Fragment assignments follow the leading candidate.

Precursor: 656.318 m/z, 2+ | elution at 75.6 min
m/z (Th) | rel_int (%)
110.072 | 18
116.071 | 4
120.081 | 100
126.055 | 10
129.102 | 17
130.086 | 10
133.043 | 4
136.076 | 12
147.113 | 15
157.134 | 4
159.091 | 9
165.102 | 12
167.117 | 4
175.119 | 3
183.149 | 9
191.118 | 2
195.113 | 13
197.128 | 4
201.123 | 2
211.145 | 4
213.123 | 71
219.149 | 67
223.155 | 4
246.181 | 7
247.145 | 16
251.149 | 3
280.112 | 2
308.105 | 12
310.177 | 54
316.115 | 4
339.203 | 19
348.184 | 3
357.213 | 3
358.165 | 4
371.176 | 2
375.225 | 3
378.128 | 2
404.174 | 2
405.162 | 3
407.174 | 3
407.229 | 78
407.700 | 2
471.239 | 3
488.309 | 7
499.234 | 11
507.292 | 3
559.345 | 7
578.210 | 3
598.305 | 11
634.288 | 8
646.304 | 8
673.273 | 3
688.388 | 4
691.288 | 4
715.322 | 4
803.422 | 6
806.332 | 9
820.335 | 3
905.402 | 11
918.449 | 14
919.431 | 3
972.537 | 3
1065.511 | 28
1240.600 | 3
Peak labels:
mz,ion
116.07,y1 +P
213.12,y2 +P
310.18,y3 +P
407.23,y4 +P
308.11,b2 +FC[+57.0215]
405.16,b3 +P
646.30,b5 +LQ
806.33,b6 +C[+57.0215]
905.40,b7 +V
195.11,y2-H2O
280.11,a2
183.15,PL-CO internal
197.13,VP internal
211.15,PL internal
339.20,PLQ internal
371.18,C[+57.0215]PL internal
499.23,C[+57.0215]PLQ internal
598.31,PLQC[+57.0215]V internal
120.08,immonium F
133.04,immonium C(cam)
Candidate: FC[+57.0215]PLQC[+57.0215]VPPPP (99%)
Mods: carbamidomethylation on C2 and carbamidomethylation on C6
Chemical formula: C60H90N14O15S2
Intensity explained: 55%
Precursor neutral mass: 1310.621 Da
Termini: one end was not made by the enzyme

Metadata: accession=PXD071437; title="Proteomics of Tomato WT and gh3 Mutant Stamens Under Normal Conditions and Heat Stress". Sampled organism(s): Solanum lycopersicum. Sample details: strain: Micro-Tom; material: stamens from 10 mm floral buds. Proteins were subjected to digestion with trypsin. The peptides were measured on Q Exactive.